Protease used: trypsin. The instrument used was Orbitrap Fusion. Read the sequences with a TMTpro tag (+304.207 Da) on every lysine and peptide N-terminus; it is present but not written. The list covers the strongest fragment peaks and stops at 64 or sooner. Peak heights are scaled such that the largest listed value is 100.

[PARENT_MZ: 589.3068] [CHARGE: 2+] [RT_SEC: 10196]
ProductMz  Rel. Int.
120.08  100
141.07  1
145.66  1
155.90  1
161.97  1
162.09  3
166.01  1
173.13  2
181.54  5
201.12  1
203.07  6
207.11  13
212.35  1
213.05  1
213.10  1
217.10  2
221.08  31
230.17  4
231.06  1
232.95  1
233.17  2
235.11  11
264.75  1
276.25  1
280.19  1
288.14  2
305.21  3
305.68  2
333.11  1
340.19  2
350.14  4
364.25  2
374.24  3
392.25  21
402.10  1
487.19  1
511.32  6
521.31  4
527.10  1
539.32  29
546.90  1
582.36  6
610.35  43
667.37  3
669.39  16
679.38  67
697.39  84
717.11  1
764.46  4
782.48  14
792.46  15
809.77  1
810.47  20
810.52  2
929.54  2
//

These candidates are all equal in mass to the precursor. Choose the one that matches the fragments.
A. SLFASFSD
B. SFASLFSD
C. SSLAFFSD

B
Matched b and y ions per candidate: 3 for A, 6 for B and 3 for C.

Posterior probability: 98%
Peaks accounted for: y2 = 221.08; b1 = 392.25; b2 = 539.32; b3 = 610.35; b4 = 697.39; b5 = 810.47; y2-H2O = 203.07; y3-H2O = 350.14; b2-H2O = 521.31; b4-H2O = 679.38; b5-H2O = 792.46; a1 = 364.25; a2 = 511.32; a3 = 582.36; a4 = 669.39; a5 = 782.48; internal-SL-CO = 173.13; internal-SL = 201.12; internal-FS-CO = 207.11; internal-FS-H2O = 217.10; internal-FS = 235.11; Imm-F = 120.08; intact tag = 305.21